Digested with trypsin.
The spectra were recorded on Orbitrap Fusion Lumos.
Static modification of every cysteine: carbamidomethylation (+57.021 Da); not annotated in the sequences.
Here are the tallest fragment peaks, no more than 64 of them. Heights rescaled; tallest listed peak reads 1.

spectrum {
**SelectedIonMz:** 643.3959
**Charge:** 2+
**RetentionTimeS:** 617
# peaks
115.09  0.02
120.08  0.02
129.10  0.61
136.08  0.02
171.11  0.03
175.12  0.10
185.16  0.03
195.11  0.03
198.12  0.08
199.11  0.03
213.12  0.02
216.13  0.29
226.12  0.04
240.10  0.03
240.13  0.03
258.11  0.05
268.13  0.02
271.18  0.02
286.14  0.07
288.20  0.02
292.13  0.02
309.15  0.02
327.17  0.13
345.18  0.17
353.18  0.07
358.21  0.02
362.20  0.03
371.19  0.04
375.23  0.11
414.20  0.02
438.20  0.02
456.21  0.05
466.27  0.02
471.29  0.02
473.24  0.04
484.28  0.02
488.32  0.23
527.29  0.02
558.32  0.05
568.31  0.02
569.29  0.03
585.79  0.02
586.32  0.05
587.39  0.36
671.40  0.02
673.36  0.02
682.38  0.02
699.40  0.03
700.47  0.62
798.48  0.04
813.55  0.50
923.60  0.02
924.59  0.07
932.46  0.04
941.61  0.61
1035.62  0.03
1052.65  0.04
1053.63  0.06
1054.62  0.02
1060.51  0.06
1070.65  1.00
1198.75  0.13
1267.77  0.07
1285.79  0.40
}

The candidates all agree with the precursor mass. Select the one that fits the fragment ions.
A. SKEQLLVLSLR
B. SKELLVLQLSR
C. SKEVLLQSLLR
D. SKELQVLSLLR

The answer is A. A count of matched b and y ions gives 15 for A, 7 for B, 9 for C and 11 for D.

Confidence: firm
Ions assigned: 175.12 = y_1 | 198.12 = b_2-H2O | 199.11 = b_2-NH3 | 216.13 = b_2 | 240.10 = int(EQ-H2O) | 258.11 = int(EQ) | 271.18 = y_2-NH3 | 288.20 = y_2 | 327.17 = b_3-H2O | 345.18 = b_3 | 353.18 = int(EQL-H2O) | 358.21 = y_3-NH3 | 371.19 = int(EQL) | 375.23 = y_3 | 456.21 = b_4-NH3 | 471.29 = y_4-NH3 | 473.24 = b_4 | 484.28 = int(EQLL) | 488.32 = y_4 | 558.32 = a_5 | 568.31 = b_5-H2O | 569.29 = b_5-NH3 | 586.32 = b_5 | 587.39 = y_5 | 671.40 = a_6 | 682.38 = b_6-NH3 | 699.40 = b_6 | 700.47 = y_6 | 813.55 = y_7 | 923.60 = y_8-H2O | 924.59 = y_8-NH3 | 941.61 = y_8 | 1053.63 = y_9-NH3 | 1070.65 = y_9 | 1198.75 = y_10 | 1285.79 = prec